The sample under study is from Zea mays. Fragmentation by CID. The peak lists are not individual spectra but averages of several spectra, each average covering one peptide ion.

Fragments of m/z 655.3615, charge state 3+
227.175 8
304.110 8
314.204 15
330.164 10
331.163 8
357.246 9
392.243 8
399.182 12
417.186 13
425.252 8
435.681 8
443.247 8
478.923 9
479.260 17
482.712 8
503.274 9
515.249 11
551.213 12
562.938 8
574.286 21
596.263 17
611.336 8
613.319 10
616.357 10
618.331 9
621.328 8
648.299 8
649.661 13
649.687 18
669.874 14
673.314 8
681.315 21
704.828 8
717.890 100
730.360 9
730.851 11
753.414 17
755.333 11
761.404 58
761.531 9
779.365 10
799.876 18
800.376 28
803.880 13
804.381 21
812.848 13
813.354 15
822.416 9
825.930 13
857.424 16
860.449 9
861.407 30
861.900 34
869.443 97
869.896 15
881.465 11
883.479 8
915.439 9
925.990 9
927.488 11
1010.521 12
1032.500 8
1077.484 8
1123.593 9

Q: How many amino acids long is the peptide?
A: Length: 17 residues.

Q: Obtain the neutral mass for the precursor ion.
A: With 1.00728 as the proton mass, (m/z − 1.00728) × 3 = 1963.063 Da.

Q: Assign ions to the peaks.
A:
- 503.274: y4
- 616.357: y5
- 753.414: y6
- 881.465: y7
- 1010.521: y8
- 1123.593: y9
- 717.890: y12²⁺
- 761.404: y13²⁺
- 825.930: y14²⁺
- 869.443: y15²⁺
- 925.990: y16²⁺
- 227.175: b2
- 314.204: b3
- 443.247: b4
- 860.449: y15-H2O²⁺
- 649.687: prec-NH3³⁺
- 304.110: int. SES
- 330.164: int. LSE
- 417.186: int. LSES

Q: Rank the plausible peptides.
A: LLSESPITLEQHLENIK
Confidence: 0.99

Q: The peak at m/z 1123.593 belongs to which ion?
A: You are looking at y9 at m/z 1123.593, which corresponds to the last 9 residues (LEQHLENIK), charge 1+.